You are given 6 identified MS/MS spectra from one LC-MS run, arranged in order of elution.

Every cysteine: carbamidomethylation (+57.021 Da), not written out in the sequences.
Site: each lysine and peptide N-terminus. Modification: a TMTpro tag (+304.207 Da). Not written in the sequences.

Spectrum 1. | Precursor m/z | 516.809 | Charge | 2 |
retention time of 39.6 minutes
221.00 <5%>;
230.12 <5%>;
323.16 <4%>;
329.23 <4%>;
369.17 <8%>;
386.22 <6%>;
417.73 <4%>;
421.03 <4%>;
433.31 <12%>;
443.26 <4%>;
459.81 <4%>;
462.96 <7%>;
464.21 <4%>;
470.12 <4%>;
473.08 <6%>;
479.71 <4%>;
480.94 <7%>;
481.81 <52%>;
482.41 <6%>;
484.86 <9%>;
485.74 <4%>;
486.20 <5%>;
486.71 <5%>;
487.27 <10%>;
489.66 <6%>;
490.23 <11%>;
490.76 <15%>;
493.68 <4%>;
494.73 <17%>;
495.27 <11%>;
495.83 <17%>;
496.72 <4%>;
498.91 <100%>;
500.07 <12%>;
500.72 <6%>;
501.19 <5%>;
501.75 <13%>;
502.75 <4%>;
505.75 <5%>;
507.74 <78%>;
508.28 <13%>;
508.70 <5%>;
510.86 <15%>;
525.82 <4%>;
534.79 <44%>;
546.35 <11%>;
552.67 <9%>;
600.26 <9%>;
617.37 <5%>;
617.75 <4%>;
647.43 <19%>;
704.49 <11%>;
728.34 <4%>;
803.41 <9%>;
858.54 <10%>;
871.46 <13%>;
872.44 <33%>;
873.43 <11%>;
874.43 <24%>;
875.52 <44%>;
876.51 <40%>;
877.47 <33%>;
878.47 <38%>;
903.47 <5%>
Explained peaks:
- 329.23: y3
- 369.17: y4-17
- 386.22: y4
- 433.31: b1
- 487.27: y5
- 507.74: precursor-18^2
- 546.35: b2
- 600.26: y6
- 647.43: b3
- 704.49: b4
- 858.54: b6
Best candidate: QITGPGR
Assignment confidence: 95%
Observed mass: 1031.603 Da

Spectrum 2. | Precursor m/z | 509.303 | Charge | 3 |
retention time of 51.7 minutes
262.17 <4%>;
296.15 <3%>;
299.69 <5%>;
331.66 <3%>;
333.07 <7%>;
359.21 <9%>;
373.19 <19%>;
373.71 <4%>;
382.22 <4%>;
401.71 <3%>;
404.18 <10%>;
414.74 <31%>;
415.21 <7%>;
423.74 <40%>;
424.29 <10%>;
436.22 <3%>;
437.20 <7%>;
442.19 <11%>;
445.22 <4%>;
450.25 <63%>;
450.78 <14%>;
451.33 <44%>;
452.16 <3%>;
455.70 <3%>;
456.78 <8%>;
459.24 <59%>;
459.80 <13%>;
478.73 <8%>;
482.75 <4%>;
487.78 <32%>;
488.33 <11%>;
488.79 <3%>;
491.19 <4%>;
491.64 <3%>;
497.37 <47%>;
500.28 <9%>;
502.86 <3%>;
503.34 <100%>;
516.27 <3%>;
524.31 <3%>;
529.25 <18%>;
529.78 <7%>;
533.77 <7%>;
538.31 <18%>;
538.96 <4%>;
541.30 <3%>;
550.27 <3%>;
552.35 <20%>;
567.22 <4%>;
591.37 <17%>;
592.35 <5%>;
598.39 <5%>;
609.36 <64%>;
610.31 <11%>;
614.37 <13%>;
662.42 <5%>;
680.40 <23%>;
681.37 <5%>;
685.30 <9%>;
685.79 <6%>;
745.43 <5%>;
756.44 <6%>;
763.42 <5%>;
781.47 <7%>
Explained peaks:
- 373.19: b4^2
- 414.74: b5-18^2
- 423.74: b5^2
- 442.19: b1
- 450.25: b6-18^2
- 451.33: y1
- 452.16: y1 isotope
- 459.24: b6^2
- 478.73: b7-18^2
- 487.78: b7^2
- 503.34: precursor-18^3
- 529.25: b8-18^2
- 538.31: b8^2
- 541.30: b2
- 552.35: y2
- 591.37: y3-18
- 598.39: b3
- 609.36: y3
- 610.31: y3 isotope
- 680.40: y4
- 681.37: y4 isotope
- 745.43: b4
- 781.47: y5
Best candidate: HVGFTAGTK
Assignment confidence: 99%
Observed mass: 1524.887 Da

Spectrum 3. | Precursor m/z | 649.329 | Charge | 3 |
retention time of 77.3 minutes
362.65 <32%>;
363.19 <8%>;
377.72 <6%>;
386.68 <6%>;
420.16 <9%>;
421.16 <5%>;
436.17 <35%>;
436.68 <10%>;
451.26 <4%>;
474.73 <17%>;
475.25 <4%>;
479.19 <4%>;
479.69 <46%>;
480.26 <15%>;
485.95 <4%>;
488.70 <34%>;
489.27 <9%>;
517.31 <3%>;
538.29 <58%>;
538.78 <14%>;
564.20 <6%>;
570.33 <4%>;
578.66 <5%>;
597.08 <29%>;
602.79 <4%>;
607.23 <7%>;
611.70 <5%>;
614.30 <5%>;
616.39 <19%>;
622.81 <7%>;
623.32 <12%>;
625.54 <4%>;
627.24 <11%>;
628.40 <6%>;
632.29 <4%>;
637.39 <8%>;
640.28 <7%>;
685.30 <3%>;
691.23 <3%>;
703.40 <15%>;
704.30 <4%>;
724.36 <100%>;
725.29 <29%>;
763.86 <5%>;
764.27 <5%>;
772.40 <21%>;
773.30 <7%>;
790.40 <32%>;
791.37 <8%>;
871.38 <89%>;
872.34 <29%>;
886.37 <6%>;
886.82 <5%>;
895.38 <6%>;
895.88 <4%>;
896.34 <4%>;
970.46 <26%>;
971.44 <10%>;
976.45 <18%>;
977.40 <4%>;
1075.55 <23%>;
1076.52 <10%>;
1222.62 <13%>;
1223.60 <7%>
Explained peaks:
- 362.65: y6^2
- 420.16: b1
- 436.17: y7^2
- 485.95: y8^2
- 488.70: b6^2
- 489.27: a2
- 517.31: b2
- 538.29: b7^2
- 602.79: b8-18^2
- 616.39: b3
- 627.24: y5
- 685.30: b4-18
- 703.40: b4
- 704.30: b4 isotope
- 724.36: y6
- 725.29: y6 isotope
- 763.86: y13^2
- 772.40: b5-18
- 773.30: b5-18 isotope
- 790.40: b5
- 791.37: b5 isotope
- 871.38: y7
- 872.34: y7 isotope
- 886.37: b13^2
- 970.46: y8
- 971.44: y8 isotope
- 976.45: b6
- 977.40: b6 isotope
- 1075.55: b7
- 1076.52: b7 isotope
- 1222.62: b8
- 1223.60: b8 isotope
Best candidate: DPVSSWVFPGEEHR
Assignment confidence: 99%
Observed mass: 1944.965 Da

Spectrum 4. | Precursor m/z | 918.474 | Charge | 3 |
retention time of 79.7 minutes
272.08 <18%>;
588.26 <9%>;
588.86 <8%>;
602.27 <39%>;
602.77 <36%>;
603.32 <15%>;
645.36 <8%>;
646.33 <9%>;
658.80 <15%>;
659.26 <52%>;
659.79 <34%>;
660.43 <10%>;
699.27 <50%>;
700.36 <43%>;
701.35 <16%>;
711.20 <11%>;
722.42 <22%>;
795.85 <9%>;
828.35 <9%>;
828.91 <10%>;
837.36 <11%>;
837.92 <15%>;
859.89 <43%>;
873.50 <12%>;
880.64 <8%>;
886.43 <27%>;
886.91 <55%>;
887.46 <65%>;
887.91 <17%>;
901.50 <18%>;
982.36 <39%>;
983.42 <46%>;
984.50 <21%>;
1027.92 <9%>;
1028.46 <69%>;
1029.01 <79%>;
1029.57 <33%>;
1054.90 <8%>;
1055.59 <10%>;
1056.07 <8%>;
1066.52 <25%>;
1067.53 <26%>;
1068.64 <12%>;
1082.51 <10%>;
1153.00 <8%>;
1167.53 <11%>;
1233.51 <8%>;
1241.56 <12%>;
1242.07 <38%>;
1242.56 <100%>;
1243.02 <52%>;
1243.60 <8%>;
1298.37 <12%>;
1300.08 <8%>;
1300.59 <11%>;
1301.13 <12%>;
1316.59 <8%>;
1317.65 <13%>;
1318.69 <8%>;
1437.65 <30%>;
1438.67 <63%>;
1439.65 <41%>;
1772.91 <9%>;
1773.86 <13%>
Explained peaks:
- 272.08: y2
- 602.27: y5
- 602.77: b8^2
- 646.33: b3
- 659.26: b9^2
- 699.27: y6
- 837.36: b13^2
- 886.91: b14^2
- 982.36: y9
- 1028.46: b17^2
- 1054.90: y20^2
- 1066.52: b7
- 1067.53: b18-18^2
- 1233.51: b21-17^2
- 1242.07: b21^2
- 1316.59: b9
- 1437.65: y14
Best candidate: LLDAYADHLPTSAVPADPSQDPR
Assignment confidence: 99%
Observed mass: 2752.400 Da

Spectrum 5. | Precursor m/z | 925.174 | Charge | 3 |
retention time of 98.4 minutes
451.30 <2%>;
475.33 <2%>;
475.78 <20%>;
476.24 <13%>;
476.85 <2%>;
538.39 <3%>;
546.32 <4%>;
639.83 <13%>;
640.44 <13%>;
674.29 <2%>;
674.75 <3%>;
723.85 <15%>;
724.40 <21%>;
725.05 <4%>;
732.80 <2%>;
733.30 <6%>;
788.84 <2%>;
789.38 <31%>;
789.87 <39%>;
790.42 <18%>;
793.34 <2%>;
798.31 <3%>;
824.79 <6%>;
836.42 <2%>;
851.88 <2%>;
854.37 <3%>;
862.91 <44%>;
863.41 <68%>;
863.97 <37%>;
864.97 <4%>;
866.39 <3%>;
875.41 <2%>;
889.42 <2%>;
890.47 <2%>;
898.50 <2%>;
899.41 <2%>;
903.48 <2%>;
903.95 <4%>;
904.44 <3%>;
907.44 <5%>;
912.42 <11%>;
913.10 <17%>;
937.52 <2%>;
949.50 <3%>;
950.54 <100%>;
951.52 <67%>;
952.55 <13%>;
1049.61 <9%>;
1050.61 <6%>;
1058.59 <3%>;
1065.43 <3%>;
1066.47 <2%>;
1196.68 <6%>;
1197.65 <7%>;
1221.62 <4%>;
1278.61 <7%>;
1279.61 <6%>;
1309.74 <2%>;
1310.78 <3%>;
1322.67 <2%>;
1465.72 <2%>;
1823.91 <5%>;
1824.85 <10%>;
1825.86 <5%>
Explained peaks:
- 451.30: y1
- 475.78: y6^2
- 538.39: y2
- 639.83: b10^2
- 723.85: b12-18^2
- 732.80: b12^2
- 789.87: b13^2
- 798.31: y12^2
- 836.42: b5
- 863.41: b14^2
- 890.47: y14^2
- 912.42: b15^2
- 937.52: b6
- 950.54: y6
- 951.52: y6 isotope
- 1049.61: y7
- 1050.61: y7 isotope
- 1065.43: b8
- 1196.68: y8
- 1278.61: b10
- 1279.61: b10 isotope
- 1309.74: y9
- 1823.91: b15
Best candidate: EAMEATGANVSVLFVPPAFSK
Assignment confidence: 99%
Observed mass: 2772.500 Da

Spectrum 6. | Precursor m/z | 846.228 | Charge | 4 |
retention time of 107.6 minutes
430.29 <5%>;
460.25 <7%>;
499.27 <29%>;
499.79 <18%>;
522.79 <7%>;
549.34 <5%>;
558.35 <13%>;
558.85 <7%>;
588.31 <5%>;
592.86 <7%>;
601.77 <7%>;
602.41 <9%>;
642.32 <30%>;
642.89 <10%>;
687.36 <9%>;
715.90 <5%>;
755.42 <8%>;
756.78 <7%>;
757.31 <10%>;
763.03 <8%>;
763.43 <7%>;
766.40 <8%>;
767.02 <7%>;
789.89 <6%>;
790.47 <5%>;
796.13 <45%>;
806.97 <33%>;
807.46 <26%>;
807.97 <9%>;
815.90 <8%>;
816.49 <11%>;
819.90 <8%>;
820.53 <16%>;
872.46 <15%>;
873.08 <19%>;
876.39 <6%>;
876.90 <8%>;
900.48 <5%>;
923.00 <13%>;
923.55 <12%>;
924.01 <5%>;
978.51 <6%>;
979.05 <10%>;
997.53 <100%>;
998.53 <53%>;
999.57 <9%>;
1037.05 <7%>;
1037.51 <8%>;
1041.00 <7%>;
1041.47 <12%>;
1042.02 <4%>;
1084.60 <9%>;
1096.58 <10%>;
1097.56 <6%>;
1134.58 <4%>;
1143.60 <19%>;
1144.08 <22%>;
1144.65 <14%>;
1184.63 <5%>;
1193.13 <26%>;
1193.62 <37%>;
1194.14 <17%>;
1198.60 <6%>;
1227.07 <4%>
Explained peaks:
- 460.25: y4
- 499.27: y10^2
- 588.31: y5
- 602.41: b3
- 687.36: y6
- 819.90: y16^2
- 872.46: b16^2
- 876.90: y17^2
- 900.48: y9
- 923.00: b17^2
- 997.53: y10
- 998.53: y10 isotope
- 1037.05: b19^2
- 1041.47: y20^2
- 1096.58: y11
- 1097.56: y11 isotope
- 1144.08: b21^2
- 1193.62: b22^2
Best candidate: LLASLGAGGASVETVLTEVNVVPGGVVQGEVR
Assignment confidence: 90%
Observed mass: 3380.883 Da

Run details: The sample material stems from Streptomyces formicae. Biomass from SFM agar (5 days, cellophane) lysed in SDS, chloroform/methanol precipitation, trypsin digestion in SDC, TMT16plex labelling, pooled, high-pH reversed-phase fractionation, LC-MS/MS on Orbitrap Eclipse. Sample conditions: material: whole-cell biomass; medium: SFM agar; time: 5 days growth. Protease: trypsin. Instrument: Orbitrap Eclipse (fragmentation by CID). The fragment scans are low resolution (about ±0.5 m/z).